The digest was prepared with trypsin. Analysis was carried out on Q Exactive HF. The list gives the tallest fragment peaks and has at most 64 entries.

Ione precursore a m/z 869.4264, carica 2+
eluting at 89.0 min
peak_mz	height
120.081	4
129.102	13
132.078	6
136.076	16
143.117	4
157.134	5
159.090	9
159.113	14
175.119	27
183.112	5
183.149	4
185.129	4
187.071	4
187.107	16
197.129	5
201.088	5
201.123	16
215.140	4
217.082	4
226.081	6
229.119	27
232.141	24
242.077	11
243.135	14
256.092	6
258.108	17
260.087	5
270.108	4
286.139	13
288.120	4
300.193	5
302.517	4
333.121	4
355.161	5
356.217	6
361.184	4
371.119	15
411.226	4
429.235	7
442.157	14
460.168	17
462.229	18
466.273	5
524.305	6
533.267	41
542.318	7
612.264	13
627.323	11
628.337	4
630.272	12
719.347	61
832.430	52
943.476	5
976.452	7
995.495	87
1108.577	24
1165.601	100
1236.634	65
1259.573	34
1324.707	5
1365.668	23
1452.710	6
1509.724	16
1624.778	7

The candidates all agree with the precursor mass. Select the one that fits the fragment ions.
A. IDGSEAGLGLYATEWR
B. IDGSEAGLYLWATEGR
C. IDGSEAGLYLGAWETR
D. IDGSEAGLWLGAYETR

B, i.e. IDGSEAGLYLWATEGR. Looking at matched b and y ions, we get 12 for A, 17 for B, 14 for C and 12 for D.

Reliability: confident, 99%
Annotated peaks: 1165.601 y10; 995.495 y8; 1236.634 y11; 719.347 y6; 832.430 y7; 533.267 y5; 229.119 b2; 175.119 y1; 232.141 y2; 1108.577 y9; 1365.668 y12; 462.229 y4; 258.108 internal EAG; 201.123 a2; 136.076 immonium Y; 1509.724 y14; 286.139 b3; 612.264 b7-H2O; 630.272 b7; 242.077 internal DGS-H2O; 159.090 immonium W; 1452.710 y13; 355.161 b4-H2O; 201.088 internal EA; 260.087 internal DGS; 288.120 internal SEA; 187.071 internal EG; 361.184 y3; 217.082 internal SE; 270.108 internal SEA-H2O